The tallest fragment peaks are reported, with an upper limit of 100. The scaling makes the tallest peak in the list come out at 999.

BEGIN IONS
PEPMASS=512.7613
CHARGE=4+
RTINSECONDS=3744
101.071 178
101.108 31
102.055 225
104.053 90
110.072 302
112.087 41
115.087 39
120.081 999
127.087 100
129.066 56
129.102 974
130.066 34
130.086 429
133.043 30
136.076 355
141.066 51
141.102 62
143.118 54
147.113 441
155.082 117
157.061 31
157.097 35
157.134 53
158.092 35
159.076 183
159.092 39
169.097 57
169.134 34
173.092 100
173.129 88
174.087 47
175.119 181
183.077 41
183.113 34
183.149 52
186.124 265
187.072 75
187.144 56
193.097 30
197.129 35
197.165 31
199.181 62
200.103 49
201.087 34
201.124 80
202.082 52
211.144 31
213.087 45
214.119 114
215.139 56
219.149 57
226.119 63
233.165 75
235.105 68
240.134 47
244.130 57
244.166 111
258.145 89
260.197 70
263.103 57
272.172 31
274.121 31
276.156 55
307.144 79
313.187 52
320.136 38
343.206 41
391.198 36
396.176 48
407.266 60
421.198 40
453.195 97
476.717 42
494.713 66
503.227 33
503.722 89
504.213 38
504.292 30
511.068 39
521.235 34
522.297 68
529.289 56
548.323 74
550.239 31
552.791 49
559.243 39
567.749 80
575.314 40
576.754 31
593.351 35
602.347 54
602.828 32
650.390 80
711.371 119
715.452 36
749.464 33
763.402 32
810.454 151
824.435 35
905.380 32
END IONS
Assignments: 147.113 is y1, 260.197 is y2, 407.266 is y3, 522.297 is y4, 650.390 is y5, 749.464 is y6, 201.087 is b2, 576.754 is b10++, 129.102 is y1-H2O, 130.086 is y1-NH3, 711.371 is y12-H2O++, 183.077 is b2-H2O, 320.136 is b3-H2O, 396.176 is b7-H2O++, 905.380 is b8-H2O, 453.195 is b8-H2O++, 503.722 is b9-H2O++, 504.213 is b9-NH3++, 567.749 is b10-H2O++, 102.055 is a1, 173.092 is a2, 391.198 is int(KDF), 101.071 is immonium Q, 101.108 is immonium K, 110.072 is immonium H, 112.087 is immonium R-NH3, 120.081 is immonium F
Matches: {"EAHDRAENTQFVKDFLK": "99%"}
PTMs: none
Chemical formula: C90H138N26O29
Mass error: +1.8 ppm
Bond coverage: 8 of 16
Source protein: Heme oxygenase 2 (HMOX2, P30519)
Protein's organism: Homo sapiens
Precursor neutral mass: 2047.016 Da
Stretches of unproven order: E1-A2, H3-Q10

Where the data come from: Sample: Homo sapiens. Peptides were produced with trypsin as the protease. The method of fragmentation was HCD.